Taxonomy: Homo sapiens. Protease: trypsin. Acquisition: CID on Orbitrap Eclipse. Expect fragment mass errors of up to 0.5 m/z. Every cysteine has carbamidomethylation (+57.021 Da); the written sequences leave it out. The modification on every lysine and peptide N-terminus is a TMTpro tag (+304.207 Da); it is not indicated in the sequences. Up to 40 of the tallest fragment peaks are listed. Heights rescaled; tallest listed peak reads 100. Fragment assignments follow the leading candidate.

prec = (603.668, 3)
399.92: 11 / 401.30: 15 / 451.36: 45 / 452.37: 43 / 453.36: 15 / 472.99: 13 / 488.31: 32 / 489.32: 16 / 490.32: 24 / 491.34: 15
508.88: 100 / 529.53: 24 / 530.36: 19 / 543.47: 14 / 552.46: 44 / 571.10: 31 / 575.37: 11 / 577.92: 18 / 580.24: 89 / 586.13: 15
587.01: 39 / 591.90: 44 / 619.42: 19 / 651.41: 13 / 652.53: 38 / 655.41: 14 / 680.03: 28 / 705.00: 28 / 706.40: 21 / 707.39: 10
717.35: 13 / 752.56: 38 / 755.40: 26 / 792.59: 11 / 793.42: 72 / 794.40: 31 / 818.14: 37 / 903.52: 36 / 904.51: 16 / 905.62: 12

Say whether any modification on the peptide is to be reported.
None.

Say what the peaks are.
401.30 -> y3 +IIR, 488.31 -> y4 +S, 619.42 -> y5 +M, 706.40 -> y6 +S, 793.42 -> y7 +S, 717.35 -> b4, 903.52 -> b5 +W, 508.88 -> b6++ +I, 552.46 -> b7++ +S, 705.00 -> b10++ +SMS, 818.14 -> b12++ +II, 543.47 -> b7-H2O++, 587.01 -> b8-H2O++, 752.56 -> b11-H2O++, 652.53 -> b9-H2O++ or y11++, 707.39 -> y6 iso1, 794.40 -> y7 iso1, 904.51 -> b5 iso1

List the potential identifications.
ISPDWISSMSIIR (confidence 99%)

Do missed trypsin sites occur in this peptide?
None present.

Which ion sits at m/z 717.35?
That peak, m/z 717.35, is b4: the first 4 residues (ISPD), charge 1+.